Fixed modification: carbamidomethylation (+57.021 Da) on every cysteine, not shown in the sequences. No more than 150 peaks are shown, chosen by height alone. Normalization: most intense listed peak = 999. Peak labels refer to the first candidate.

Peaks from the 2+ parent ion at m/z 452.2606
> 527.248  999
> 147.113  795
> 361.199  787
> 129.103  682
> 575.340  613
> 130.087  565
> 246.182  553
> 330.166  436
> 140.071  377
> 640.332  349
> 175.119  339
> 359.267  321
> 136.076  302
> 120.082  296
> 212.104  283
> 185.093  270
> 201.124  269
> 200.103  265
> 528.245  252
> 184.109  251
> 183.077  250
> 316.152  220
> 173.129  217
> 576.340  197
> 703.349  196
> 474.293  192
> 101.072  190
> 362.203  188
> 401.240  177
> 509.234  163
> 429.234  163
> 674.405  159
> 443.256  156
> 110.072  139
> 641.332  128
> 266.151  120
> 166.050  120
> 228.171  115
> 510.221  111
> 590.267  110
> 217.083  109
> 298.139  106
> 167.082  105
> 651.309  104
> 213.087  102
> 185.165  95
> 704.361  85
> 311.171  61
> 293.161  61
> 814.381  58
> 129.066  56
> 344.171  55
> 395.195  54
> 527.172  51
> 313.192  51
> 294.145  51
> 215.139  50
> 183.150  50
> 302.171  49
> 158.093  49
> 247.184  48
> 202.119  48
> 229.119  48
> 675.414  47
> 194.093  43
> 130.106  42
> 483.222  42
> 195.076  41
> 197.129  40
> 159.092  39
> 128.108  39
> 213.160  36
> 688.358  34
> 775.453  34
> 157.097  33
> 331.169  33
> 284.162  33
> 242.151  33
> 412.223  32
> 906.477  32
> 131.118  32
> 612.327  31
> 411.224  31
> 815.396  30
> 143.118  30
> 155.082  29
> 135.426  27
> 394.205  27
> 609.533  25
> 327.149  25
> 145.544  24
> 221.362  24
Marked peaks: 147.113 (y1 +K), 246.182 (y2 +V), 359.267 (y3 +I), 474.293 (y4 +D), 575.340 (y5 +T), 674.405 (y6 +V), 775.453 (y7 +T), 129.103 (y1-H2O), 130.087 (y1-NH3), 228.171 (y2-H2O), 212.104 (b2-H2O), 213.087 (b2-NH3), 311.171 (b3-H2O), 412.223 (b4-H2O), 527.248 (b5-H2O), 640.332 (b6-H2O), 101.072 (a1), 202.119 (a2), 443.256 (prec-H2O++), 284.162 (TVT-H2O internal), 298.139 (VTD-H2O internal), 302.171 (TVT internal), 316.152 (VTD internal), 330.166 (TDI internal), 429.234 (VTDI internal), 130.106 (y1-H2O iso1), 247.184 (y2 iso1), 331.169 (TDI internal iso1), 576.340 (y5 iso1), 641.332 (b6-H2O iso1), 675.414 (y6 iso1)
Ranked matches:
* QTVTDIVK (99%)
Modified residues: none
Calculated monoisotopic mass: 902.5073 Da
Mass error: -0.7 ppm
Explained intensity: 52%
Cleavages seen: 7 of 7
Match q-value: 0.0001
From protein: assimilatory sulfite reductase (NADPH) (cys-2, Q7RZE3)
Precursor neutral mass: 902.507 Da
Order not fixed by the main ion series: none

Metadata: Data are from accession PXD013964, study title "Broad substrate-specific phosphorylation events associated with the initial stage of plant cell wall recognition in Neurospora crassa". Origin (species): Neurospora crassa. Conditions of this sample: strain: FGSC 2489; genotype: wild type; medium: Vogel's salts, pre-grown on 2% sucrose; treatment: D-xylose; dose: 2 mM; time: 2 minute. The protein sample was treated with trypsin for digestion. The measurements were made on Q Exactive.